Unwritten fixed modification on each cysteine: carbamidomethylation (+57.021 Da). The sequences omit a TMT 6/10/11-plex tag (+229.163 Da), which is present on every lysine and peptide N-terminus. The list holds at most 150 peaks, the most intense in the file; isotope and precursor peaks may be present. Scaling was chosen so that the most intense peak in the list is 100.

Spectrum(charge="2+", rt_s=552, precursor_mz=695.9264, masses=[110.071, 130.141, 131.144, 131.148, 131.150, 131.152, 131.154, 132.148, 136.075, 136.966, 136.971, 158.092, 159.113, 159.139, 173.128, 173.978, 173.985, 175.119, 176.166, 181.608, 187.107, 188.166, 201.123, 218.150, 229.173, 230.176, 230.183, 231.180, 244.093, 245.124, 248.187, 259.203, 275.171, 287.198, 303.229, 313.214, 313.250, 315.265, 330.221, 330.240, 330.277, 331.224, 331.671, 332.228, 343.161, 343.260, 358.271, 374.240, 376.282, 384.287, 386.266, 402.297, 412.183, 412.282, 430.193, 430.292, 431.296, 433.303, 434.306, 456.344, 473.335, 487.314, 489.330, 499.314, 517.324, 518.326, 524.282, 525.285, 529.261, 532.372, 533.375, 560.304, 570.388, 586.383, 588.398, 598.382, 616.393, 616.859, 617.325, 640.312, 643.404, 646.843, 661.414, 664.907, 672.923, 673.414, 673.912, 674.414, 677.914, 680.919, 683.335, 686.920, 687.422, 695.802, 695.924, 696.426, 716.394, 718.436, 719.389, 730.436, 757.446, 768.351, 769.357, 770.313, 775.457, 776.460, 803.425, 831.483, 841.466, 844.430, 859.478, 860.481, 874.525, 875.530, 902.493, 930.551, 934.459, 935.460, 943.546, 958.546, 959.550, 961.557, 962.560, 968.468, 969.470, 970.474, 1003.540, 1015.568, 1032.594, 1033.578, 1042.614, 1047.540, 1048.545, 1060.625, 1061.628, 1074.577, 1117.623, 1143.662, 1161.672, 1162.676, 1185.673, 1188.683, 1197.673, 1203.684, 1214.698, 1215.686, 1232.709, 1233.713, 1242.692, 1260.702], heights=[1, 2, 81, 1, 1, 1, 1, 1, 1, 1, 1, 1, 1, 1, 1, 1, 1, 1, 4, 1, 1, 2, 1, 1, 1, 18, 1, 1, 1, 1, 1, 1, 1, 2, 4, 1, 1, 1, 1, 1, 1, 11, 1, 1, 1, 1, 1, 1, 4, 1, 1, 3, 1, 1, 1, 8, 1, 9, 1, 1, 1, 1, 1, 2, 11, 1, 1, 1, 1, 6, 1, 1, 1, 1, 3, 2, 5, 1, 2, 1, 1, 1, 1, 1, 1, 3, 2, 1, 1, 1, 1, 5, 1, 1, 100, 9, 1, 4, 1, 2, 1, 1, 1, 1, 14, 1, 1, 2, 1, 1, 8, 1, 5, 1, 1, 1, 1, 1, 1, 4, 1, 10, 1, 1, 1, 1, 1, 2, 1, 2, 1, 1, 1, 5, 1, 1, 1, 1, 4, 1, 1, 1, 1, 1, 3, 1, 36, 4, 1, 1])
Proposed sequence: TVSVGGEVGK
Confidence: 0.99
PTMs: only the fixed ones
Molecular formula: C55[13C]8H109N13[15N]2O19
Theoretical neutral mass: 1389.8233 Da
Error: +10.7 ppm
Intensity explained: 74%
Bond coverage: 9 of 9
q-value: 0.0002
Protein: 4-deoxy-L-threo-5-hexosulose-uronate ketol-isomerase (kduI, Q8X6I8)
Stretches of unproven order: none
Fragment matches:
376.282	y1
433.303	y2
532.372	y3
661.414	y4
718.436	y5
775.457	y6
874.525	y7
961.557	y8
1060.625	y9
331.224	b1
430.292	b2
517.324	b3
616.393	b4
673.414	b5
730.436	b6
859.478	b7
958.546	b8
1015.568	b9
358.271	y1-H2O
643.404	y4-H2O
757.446	y6-H2O
943.546	y8-H2O
1042.614	y9-H2O
412.282	b2-H2O
499.314	b3-H2O
598.382	b4-H2O
841.466	b7-H2O
303.229	a1
402.297	a2
489.330	a3
588.398	a4
831.483	a7
930.551	a8
686.920	precursor-H2O++
695.924	precursor++
159.113	int(VS-CO)
187.107	int(VS)
244.093	int(GGE)
343.161	int(VGGE)
130.141	tag reporter
131.144	tag reporter
131.148	tag reporter
131.150	tag reporter
131.152	tag reporter
332.228	b1 isotope
431.296	b2 isotope
434.306	y2 isotope
518.326	b3 isotope
533.375	y3 isotope
674.414	b5 isotope
687.422	precursor-H2O++ isotope
696.426	precursor++ isotope
776.460	y6 isotope
860.481	b7 isotope
875.530	y7 isotope
959.550	b8 isotope
962.560	y8 isotope
1061.628	y9 isotope

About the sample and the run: Sample: Escherichia coli. Experimental condition: strain: DH5-alpha; material: cell lysate digest; medium: LB broth. Digestion was done with trypsin. How were the spectra acquired? On Orbitrap Fusion, using HCD.